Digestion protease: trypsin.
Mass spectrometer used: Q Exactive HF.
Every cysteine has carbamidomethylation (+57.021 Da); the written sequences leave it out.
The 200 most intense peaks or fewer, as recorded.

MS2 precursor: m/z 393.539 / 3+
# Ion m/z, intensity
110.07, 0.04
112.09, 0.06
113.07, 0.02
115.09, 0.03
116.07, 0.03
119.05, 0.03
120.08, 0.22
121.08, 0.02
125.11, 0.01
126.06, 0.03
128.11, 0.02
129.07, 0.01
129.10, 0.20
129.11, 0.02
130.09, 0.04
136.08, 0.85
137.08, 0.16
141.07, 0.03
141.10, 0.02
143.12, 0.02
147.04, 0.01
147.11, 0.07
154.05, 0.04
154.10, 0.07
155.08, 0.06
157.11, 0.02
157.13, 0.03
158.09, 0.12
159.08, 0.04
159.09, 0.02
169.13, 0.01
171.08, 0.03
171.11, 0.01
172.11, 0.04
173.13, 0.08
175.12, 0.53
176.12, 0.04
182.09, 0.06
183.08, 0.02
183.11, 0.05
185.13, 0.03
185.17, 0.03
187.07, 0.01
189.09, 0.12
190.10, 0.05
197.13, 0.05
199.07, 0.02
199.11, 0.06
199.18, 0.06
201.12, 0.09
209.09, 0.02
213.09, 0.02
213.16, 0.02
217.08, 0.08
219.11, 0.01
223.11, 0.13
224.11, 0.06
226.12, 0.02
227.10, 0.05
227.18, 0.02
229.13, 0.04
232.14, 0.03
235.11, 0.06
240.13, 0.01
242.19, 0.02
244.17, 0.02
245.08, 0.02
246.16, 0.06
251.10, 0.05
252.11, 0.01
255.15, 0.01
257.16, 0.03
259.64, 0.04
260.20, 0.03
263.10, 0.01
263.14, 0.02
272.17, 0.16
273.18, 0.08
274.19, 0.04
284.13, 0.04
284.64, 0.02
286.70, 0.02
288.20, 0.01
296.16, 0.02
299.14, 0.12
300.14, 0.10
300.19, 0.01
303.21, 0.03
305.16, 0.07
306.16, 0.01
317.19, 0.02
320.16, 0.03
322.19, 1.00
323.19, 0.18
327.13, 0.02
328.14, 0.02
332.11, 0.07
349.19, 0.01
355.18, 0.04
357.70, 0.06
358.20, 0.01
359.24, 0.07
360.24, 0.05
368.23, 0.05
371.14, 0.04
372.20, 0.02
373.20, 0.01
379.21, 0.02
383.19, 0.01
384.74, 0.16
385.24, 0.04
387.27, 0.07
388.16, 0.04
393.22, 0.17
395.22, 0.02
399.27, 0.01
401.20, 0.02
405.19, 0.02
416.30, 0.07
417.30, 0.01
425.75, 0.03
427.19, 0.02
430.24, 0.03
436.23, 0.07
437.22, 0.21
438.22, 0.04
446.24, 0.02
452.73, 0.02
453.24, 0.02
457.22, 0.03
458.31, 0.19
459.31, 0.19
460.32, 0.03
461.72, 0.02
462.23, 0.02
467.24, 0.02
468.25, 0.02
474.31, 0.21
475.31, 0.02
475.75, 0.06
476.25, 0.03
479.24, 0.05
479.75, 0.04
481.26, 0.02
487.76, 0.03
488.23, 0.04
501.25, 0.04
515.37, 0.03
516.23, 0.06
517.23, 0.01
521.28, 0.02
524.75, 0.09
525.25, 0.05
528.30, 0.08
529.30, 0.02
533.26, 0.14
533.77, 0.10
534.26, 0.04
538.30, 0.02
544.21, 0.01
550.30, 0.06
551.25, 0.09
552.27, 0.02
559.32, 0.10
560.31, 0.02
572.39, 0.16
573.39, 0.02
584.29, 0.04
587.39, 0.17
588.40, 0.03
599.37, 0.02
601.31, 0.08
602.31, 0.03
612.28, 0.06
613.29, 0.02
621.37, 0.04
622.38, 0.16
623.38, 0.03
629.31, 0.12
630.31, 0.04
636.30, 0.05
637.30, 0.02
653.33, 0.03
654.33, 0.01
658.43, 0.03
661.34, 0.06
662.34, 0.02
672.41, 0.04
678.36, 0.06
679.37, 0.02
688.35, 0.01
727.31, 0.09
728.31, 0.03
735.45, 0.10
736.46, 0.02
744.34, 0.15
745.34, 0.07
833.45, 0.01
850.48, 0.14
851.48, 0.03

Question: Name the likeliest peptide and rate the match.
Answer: {"IGCLNADIFR": "95%"}

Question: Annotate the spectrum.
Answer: 175.12 y1, 322.19 y2, 550.30 y4, 533.26 y9^2, 171.11 b2, 629.31 b6, 744.34 b7, 157.11 y1-H2O, 158.09 y1-NH3, 305.16 y2-NH3, 524.75 y9-NH3^2, 612.28 b6-NH3, 727.31 b7-NH3, 143.12 a2, 388.16 internal CLN, 112.09 immonium R-NH3, 120.08 immonium F, 129.11 immonium R, 121.08 immonium F isotope, 176.12 y1 isotope, 306.16 y2-NH3 isotope, 323.19 y2 isotope, 525.25 y9-NH3^2 isotope, 533.77 y9^2 isotope, 534.26 y9^2 2nd isotope, 630.31 b6 isotope, 728.31 b7-NH3 isotope, 745.34 b7 isotope